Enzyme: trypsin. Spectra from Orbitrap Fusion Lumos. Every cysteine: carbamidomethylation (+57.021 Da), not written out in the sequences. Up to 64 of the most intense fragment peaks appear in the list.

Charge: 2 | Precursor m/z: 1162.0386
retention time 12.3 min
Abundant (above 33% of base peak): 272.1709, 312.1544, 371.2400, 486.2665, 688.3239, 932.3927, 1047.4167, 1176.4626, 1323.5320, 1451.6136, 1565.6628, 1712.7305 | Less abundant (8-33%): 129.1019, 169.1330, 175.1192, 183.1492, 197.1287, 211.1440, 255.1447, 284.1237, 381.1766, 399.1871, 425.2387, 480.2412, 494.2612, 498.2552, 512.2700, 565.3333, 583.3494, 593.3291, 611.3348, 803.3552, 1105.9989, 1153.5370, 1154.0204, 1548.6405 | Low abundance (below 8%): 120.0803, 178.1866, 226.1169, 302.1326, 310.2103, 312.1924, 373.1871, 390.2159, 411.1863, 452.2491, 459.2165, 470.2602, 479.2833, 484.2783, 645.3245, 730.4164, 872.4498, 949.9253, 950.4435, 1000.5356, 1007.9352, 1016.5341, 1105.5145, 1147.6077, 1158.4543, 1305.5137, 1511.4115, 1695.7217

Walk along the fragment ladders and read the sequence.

A precursor at m/z 1162.0386 with charge 2+ means a neutral mass of 2322.063 Da.

Stepping through the y ions from the C-terminus, beginning from water plus a proton (19.018):
y1 175.1192: +156.1014 = R
y2 272.1709: +97.0517 = P
y3 371.2400: +99.0691 = V
y4 486.2665: +115.0265 = D
y6 688.3239: +202.0574 = a gap, perhaps D + S
y7 803.3552: +115.0313 = D
y8 932.3927: +129.0375 = E
y9 1047.4167: +115.0240 = D
y10 1176.4626: +129.0459 = E
y11 1323.5320: +147.0694 = F
y12 1451.6136: +128.0816 = K
y13 1565.6628: +114.0492 = N
y14 1712.7305: +147.0677 = F
Remaining mass between the last y ion and MH+: 610.34 = an unresolved gap

Start at 1.007 (a proton) and follow the b series from the N-terminus:
b2 211.1440: +210.1367 = a gap, perhaps L/I + P
b3 310.2103: +99.0663 = V
b4 425.2387: +115.0284 = D
b5 512.2700: +87.0313 = S
b6 611.3348: +99.0648 = V
b8 872.4498: +261.1150 = a gap, perhaps F + N
b9 1000.5356: +128.0858 = K
b10 1147.6077: +147.0721 = F

Sequence with mass gaps: {210.1367}VDSVFNKFEDED{202.0574}DVPR.

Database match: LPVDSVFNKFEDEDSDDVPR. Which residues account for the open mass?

Gap 210.1367 -> LP (210.137)
Gap 202.0574 -> SD (202.059)
Calculated mass 2322.065 Da; observed 2322.063 Da.

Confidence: 99%
Annotated peaks:
1323.53: y11
371.24: y3
688.32: y6
312.15: internal PVD
486.27: y4
272.17: y2
932.39: y8
1176.46: y10
1565.66: y13
1712.73: y14
1047.42: y9
1451.61: y12
211.14: b2
399.19: internal PVDS
425.24: b4
255.14: y2-NH3
803.36: y7
175.12: y1
183.15: a2
512.27: b5
498.26: internal PVDSV
494.26: b5-H2O
284.12: internal VDS-H2O
197.13: internal PV
169.13: internal PV-CO
611.33: b6
1153.54: precursor-NH3++
1548.64: y13-NH3
593.33: b6-H2O
484.28: a5
120.08: Imm-F
302.13: internal VDS
645.32: internal PVDSVF
1158.45: y10-H2O
1147.61: b10
310.21: b3
949.93: y16++
1000.54: b9
1305.51: y11-H2O
1695.72: y14-NH3
872.45: b8